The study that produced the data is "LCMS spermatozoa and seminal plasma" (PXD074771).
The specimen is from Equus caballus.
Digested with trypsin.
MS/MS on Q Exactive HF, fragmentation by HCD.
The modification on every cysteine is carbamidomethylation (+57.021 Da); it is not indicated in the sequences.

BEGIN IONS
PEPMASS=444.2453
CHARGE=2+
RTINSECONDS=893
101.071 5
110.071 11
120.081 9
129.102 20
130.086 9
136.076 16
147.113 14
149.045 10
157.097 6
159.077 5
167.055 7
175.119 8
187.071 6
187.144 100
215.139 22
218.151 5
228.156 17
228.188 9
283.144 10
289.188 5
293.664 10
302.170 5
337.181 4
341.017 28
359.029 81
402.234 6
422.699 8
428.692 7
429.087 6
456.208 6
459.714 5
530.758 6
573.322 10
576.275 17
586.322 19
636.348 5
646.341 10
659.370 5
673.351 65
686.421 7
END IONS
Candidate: TISPAEAAK - near certain
Calculated mass: 886.4760 Da
Share of listed intensity explained: 46%
Cleavages seen: 5 of 8
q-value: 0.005
Source protein: Lactotransferrin (LTF, O77811)
Species: Equus caballus
Neutral mass: 886.476 Da
Stretches of unproven order: T1-I2, P4-E6
Identified fragments:
y1 147.113
y2 218.151
y3 289.188
y6 586.322
y6^2 293.664
y7 673.351
y7^2 337.181
b2 215.139
b3 302.170
y1-H2O 129.102
y1-NH3 130.086
a2 187.144